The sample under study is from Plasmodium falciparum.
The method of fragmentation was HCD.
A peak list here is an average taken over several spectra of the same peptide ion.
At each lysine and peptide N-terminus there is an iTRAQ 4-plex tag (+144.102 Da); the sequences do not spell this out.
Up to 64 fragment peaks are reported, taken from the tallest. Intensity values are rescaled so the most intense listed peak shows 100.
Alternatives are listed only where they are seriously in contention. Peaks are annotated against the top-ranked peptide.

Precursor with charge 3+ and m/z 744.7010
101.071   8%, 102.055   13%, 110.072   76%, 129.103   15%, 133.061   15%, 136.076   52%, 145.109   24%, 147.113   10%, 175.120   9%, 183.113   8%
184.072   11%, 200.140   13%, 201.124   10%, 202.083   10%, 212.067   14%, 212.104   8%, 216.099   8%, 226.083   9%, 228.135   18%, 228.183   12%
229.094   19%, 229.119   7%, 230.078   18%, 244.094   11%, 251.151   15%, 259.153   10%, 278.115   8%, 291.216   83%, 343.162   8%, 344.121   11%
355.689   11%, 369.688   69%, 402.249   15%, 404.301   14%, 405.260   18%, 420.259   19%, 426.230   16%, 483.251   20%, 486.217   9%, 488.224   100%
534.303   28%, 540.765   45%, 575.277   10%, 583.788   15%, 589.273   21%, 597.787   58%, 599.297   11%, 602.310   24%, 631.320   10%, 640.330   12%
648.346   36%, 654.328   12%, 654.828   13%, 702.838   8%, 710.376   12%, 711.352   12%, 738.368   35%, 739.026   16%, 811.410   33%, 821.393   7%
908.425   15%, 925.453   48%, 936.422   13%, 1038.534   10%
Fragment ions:
291.22: y1
420.26: y2
534.30: y3
648.35: y4
811.41: y5
925.45: y6
1038.53: y7
259.15: b1
488.22: b3
738.37: b5
369.69: b5^2
426.23: b6^2
483.25: b7^2
540.77: b8^2
597.79: b9^2
654.33: b10^2
711.35: b11^2
402.25: y2-H2O
631.32: y4-NH3
908.43: y6-NH3
589.27: b9-NH3^2
702.84: b11-NH3^2
710.38: a5
739.03: prec-NH3^3
200.14: internal-LN-CO
201.12: internal-DI-CO
202.08: internal-ND-CO
216.10: internal-NE-CO
226.08: internal-NE-H2O
228.14: internal-LN
229.09: internal-NN
229.12: internal-DI
230.08: internal-ND
244.09: internal-NE
251.15: internal-IH
278.12: internal-NY
343.16: internal-NDI
344.12: internal-NDN
102.06: immonium E
110.07: immonium H
136.08: immonium Y
145.11: intact tag
654.83: b10^2 iso1
Best hit: NNDIHLNDNINYNNEK
Match confidence: confident
Also possible: none
Modified residues: only the fixed ones | Molecular formula: C88[13C]6H146N28[15N]2O33 | Calculated mass: 2231.0811 Da | Intensity explained: 81% | Residues the ladder does not order: N2-D3, I4-H5